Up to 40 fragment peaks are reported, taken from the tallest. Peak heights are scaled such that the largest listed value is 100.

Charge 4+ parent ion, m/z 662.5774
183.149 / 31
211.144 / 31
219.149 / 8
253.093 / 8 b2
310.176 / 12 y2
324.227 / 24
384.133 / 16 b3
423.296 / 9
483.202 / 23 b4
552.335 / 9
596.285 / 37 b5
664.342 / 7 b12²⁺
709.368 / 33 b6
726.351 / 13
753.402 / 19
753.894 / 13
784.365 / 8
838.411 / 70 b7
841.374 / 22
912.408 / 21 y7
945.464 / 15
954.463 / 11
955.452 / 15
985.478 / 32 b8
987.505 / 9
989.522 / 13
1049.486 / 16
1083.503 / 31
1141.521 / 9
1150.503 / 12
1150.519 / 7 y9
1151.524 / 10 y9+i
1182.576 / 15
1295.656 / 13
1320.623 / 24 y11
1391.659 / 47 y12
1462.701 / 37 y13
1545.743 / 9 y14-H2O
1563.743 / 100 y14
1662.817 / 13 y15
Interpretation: DHMVLLEFVTAAGITHGM(cam)DELYK
Confidence: very weak, 25%
Competing matches: DHMVLLEFVTAAGITHGMDE(cam)LYK, very weak, 25%; DHMVLLEFVTAAGITHGMD(cam)ELYK, very weak, 25%
Localization is not certain.

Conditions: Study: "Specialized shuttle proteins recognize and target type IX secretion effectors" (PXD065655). The sample was taken from Flavobacterium johnsoniae. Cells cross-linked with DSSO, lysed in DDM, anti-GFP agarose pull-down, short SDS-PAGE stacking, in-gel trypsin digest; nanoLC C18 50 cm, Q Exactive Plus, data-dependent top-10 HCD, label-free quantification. The protease here was trypsin. Data acquired on Q Exactive Plus. Peaks come from MaxQuant's processed lists, in which most multiply charged fragments are given as 1+.